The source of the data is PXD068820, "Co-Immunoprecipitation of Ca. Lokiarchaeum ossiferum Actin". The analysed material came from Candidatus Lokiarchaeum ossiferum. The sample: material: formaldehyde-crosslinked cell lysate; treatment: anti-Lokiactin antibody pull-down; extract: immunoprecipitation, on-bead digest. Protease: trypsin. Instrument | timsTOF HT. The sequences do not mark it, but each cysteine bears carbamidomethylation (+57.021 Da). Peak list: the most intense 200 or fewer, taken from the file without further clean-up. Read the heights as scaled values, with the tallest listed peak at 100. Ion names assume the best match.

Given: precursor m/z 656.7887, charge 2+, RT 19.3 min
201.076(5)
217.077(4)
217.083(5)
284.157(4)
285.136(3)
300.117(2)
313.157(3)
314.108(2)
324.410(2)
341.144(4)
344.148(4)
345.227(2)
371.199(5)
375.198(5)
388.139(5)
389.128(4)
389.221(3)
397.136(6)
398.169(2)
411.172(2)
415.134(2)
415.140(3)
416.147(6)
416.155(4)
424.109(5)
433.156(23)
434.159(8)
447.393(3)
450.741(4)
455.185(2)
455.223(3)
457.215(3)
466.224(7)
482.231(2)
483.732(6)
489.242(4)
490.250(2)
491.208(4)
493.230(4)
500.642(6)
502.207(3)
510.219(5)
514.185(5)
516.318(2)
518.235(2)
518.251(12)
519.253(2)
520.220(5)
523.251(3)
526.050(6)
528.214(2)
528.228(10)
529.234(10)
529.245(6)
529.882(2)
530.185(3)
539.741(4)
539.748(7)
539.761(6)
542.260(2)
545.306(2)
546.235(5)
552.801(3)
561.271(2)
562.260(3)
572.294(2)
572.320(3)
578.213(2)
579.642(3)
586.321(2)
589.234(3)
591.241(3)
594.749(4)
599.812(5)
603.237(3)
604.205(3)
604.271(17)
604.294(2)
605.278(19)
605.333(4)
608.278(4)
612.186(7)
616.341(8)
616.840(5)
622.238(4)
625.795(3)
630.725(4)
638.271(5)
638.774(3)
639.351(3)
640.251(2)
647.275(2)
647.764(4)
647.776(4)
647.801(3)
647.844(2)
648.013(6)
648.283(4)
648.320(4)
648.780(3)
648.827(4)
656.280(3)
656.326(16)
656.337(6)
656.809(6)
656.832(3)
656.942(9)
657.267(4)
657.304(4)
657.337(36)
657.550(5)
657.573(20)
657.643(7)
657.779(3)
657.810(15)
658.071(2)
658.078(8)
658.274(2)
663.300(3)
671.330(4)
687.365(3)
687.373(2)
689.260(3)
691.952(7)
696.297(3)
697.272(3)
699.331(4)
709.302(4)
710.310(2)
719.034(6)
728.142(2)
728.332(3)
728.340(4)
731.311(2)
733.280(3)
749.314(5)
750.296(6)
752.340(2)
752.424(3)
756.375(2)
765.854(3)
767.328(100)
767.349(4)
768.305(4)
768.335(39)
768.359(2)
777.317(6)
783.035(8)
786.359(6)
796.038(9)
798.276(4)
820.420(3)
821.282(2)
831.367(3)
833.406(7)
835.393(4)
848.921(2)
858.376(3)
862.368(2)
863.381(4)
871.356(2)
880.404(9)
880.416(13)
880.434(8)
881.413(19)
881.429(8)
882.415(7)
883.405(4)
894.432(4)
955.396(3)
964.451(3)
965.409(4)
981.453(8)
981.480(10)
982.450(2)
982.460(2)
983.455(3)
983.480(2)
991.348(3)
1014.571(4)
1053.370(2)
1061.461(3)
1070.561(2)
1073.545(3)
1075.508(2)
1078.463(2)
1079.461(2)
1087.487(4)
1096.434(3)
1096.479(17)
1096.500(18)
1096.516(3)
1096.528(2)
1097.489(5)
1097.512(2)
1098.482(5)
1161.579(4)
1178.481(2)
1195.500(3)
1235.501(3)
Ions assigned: 375.198 is y3 +NNK, 489.242 is y4 +N, 604.271 is y5 +D, 767.328 is y6 +Y, 880.416 is y7 +I, 981.453 is y8 +T, 1096.500 is y9 +D, 217.083 is b2 +SE, 433.156 is b4 +DT, 546.235 is b5 +I, 709.302 is b6 +Y, 749.314 is y6-H2O, 750.296 is y6-NH3, 863.381 is y7-NH3, 964.451 is y8-NH3, 482.231 is y8-H2O++, 1078.463 is y9-H2O, 539.741 is y9-H2O++, 415.140 is b4-H2O, 528.228 is b5-H2O, 647.776 is parent-H2O++, 493.230 is int(DTIY), 434.159 is b4 isotope, 710.310 is b6 isotope, 768.335 is y6 isotope, 982.450 is y8 isotope, 982.460 is y8 isotope, 983.455 is y8 2nd isotope, 1079.461 is y9-H2O isotope
ID: SEDTIYDNNNK, very strong, 99%
Modified residues: none
Formula: C53H81N15O24
Precursor mass error: +3.8 ppm
Explained intensity: 28%
Backbone bonds with an ion: 7 of 10
From protein: VCBS repeat-containing protein (NEF87_004126, A0ABY6HWT4)
Precursor neutral mass: 1311.563 Da
Residues whose order the peaks leave open: S1-E2, N9-K11